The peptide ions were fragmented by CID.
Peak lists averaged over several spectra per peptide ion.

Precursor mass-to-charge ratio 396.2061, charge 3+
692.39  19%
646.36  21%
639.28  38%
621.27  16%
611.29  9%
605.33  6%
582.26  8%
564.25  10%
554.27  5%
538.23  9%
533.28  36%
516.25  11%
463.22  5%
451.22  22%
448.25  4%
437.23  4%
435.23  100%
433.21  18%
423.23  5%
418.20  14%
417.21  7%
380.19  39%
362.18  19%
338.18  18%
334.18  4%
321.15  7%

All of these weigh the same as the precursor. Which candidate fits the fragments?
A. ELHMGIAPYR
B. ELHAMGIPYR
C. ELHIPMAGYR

Which one? B, ELHAMGIPYR. Tally of matched b and y ions: 3 for A, 7 for B and 2 for C.

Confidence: 0.99
Peaks accounted for: 321.15 [y2-NH3+] | 338.18 [y2+] | 362.18 [b3-H2O+] | 380.19 [b3+] | 417.21 [y3-H2O+] | 418.20 [y3-NH3+] | 423.23 [a4+] | 433.21 [b4-H2O+] | 435.23 [y3+] | 451.22 [b4+] | 554.27 [a5+] | 564.25 [b5-H2O+] | 582.26 [b5+] | 605.33 [y5+] | 611.29 [a6+] | 621.27 [b6-H2O+] | 639.28 [b6+]